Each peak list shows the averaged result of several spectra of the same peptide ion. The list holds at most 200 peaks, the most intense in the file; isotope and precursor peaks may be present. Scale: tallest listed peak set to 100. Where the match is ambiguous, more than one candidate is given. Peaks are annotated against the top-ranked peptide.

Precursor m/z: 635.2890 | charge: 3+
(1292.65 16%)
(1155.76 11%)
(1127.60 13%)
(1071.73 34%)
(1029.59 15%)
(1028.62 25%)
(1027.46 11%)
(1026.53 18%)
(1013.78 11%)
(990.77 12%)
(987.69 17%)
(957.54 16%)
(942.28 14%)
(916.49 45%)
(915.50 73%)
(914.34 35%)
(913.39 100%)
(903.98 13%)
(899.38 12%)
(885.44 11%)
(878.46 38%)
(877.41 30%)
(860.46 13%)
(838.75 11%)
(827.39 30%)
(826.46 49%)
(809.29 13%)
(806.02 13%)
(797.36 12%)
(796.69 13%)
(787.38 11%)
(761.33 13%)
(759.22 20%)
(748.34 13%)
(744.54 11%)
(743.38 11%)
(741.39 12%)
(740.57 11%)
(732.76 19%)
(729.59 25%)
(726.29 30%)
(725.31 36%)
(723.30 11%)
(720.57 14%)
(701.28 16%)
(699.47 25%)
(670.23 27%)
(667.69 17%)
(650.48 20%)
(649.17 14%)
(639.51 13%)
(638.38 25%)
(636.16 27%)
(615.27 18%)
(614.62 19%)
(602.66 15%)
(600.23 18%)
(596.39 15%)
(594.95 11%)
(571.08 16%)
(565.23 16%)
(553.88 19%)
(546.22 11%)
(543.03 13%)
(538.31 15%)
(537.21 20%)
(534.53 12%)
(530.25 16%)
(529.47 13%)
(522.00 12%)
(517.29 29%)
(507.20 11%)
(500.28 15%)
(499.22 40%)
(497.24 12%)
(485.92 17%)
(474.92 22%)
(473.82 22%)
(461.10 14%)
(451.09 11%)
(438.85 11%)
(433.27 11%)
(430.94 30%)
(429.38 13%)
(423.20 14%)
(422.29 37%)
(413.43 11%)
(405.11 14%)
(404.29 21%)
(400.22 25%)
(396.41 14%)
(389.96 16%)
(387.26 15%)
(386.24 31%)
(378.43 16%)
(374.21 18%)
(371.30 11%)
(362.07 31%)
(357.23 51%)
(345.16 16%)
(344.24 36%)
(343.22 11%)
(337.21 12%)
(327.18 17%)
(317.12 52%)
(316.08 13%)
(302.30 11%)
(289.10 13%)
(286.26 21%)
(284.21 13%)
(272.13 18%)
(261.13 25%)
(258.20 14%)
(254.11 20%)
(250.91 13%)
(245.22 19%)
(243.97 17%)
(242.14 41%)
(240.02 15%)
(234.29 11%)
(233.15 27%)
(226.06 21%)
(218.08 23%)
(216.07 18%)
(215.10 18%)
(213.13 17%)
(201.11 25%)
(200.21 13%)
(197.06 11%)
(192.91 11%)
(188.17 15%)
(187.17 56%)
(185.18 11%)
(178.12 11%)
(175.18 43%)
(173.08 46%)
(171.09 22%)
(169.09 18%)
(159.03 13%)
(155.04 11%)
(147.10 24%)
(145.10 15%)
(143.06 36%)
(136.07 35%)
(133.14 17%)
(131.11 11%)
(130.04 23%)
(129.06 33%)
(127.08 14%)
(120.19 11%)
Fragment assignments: 136.07 = Imm-Y; 175.18 = y1; 218.08 = b2; 317.12 = b3; 386.24 = b4-18; 422.29 = y3; 423.20 = y3 iso1; 430.94 = b8-18(2+); 517.29 = b5; 537.21 = y4; 638.38 = y5; 639.51 = y5 iso1; 725.31 = y6; 826.46 = y7; 827.39 = y7 iso1; 878.46 = b8; 913.39 = y8; 914.34 = y8 iso1; 1026.53 = y9; 1027.46 = y9 iso1; 1127.60 = y10
Best match: C(cam)GVSIPYTISTSTDC(cam)SR
Confidence: secure, 99%

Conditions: Sample organism: Zea mays. Tandem mass spectra were obtained by HCD. Low-resolution MS/MS; allow 0.5 m/z on fragment masses.